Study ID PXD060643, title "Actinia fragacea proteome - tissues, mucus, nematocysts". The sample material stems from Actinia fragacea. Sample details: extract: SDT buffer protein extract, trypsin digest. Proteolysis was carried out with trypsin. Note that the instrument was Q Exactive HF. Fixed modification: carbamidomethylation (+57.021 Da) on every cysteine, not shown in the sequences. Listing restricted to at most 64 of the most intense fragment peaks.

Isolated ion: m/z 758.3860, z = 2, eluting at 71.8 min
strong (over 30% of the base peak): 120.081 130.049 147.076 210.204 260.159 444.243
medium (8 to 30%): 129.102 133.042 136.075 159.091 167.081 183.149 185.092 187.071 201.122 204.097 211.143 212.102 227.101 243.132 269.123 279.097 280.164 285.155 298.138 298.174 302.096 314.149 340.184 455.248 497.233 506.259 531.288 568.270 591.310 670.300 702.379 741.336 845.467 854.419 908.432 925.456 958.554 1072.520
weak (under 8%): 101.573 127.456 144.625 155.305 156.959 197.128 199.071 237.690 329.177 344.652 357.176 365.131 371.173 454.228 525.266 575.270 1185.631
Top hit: APEINSEIAFPSLQ
Confidence in the match: high, 99%
Calculated mass: 1514.7617 Da
Intensity explained: 61%
Bonds covered: 8 of 13
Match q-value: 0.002
Protein: Protein CDV3 homolog (LOC116291778, A0A6P8HQD0)
Protein positions: 226-239
Termini: one end was not made by the enzyme
Peak assignments: 120.081 = immonium F; 130.049 = y1-NH3+; 147.076 = y1+; 167.081 = int(PS-H2O); 185.092 = int(PS); 201.122 = int(SL); 227.101 = int(PE); 243.132 = y2-NH3+; 260.159 = y2+; 280.164 = int(PSL-H2O); 298.138 = b3+; 298.174 = int(PSL); 329.177 = y3-H2O+; 340.184 = int(PEI); 357.176 = int(EIN); 444.243 = y4+; 454.228 = int(PEIN); 525.266 = b5+; 591.310 = y5+; 670.300 = int(PEINSE); 741.336 = b7+; 854.419 = b8+; 908.432 = b9-NH3+; 925.456 = b9+; 1072.520 = b10+